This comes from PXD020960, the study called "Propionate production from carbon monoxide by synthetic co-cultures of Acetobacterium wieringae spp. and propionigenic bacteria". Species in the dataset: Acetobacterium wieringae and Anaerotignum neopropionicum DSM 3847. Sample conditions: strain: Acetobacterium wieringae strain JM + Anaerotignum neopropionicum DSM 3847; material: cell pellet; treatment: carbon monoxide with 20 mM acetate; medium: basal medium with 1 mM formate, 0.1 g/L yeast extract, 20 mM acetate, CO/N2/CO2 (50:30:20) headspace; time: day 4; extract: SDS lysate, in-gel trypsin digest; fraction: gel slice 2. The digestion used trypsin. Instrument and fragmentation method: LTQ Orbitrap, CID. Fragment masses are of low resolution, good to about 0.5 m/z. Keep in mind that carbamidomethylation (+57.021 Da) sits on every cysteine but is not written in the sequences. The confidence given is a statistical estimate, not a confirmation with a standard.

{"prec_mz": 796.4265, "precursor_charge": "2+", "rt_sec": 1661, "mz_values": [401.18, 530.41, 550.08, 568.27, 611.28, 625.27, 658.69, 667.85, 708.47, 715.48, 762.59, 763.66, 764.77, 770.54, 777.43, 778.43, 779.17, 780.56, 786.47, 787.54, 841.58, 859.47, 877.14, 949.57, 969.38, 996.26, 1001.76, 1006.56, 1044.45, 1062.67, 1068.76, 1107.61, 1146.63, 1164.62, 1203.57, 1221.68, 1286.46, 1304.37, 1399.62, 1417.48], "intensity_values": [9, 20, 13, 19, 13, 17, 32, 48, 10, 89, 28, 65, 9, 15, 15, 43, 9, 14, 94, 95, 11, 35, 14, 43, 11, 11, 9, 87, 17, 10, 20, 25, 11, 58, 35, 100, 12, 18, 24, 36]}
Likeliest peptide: ASVIGGTGYAGQELIR
Match confidence: near certain
Could also be: none
Elemental formula: C69H114N20O23
Calculated monoisotopic mass: 1590.8366 Da
Precursor mass error: +1.2 ppm
Bonds covered: 10 of 15
Precursor neutral mass: 1590.838 Da
Residues the ladder does not order: A1-V3, G11-Q12, L14-R16
Ions assigned:
* 401.18 = y3
* 530.41 = y4
* 568.27 = b7-H2O
* 611.28 = y12 2+
* 625.27 = b8-H2O
* 667.85 = y13 2+
* 708.47 = y14-H2O 2+
* 715.48 = y6
* 786.47 = y7
* 787.54 = precursor-H2O 2+
* 859.47 = b10-H2O
* 949.57 = y8
* 1006.56 = y9
* 1044.45 = b12-H2O
* 1062.67 = b12
* 1107.61 = y10
* 1146.63 = y11-H2O
* 1164.62 = y11
* 1221.68 = y12